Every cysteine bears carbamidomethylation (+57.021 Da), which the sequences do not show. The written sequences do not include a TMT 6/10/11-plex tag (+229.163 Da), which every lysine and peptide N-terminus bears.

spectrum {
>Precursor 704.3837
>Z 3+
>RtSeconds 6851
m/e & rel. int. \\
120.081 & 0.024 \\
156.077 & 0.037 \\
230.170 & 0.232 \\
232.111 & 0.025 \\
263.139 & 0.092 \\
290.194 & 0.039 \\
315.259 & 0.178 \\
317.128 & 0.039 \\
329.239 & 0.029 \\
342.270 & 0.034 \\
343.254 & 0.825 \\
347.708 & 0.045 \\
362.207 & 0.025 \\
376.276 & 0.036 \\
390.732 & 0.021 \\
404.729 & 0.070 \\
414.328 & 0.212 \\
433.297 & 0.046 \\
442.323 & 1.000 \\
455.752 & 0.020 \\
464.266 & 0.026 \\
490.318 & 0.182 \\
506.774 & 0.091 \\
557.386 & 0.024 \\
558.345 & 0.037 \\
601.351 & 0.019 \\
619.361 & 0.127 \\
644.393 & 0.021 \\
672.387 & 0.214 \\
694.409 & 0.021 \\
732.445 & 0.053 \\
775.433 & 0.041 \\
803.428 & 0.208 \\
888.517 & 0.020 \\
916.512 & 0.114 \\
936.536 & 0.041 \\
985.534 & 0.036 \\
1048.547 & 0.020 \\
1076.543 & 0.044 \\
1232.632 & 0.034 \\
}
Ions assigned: b1 (343.254) | intact tag (230.170) | b4 (672.387) | b5 (803.428) | y3 (490.318) | a1 (315.259) | y4 (619.361) | b6 (916.512) | y5 (732.445) | y2 (433.297) | b7 (1076.543) | a5 (775.433) | y7 (936.536) | internal CVG (317.128) | b3 (558.345) | y1 (376.276) | b9 (1232.632) | Imm-F (120.081) | a4 (644.393) | a7 (1048.547) | a6 (888.517) | y4-18 (601.351)
Best candidate: ITNNMICVGFLEGGK, 99%
Chemical formula: C87[13C]8H157N21[15N]2O26S2 | Precursor mass error: -1.3 ppm | Share of listed intensity explained: 58% | Bond coverage: 13 of 14 | Neutral mass: 2110.129 Da

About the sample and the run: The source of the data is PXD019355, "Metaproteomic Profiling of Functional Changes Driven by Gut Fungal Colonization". Derived from Mus musculus. The digesting enzyme was trypsin. The instrument was Orbitrap Fusion Lumos, and the fragmentation method was HCD.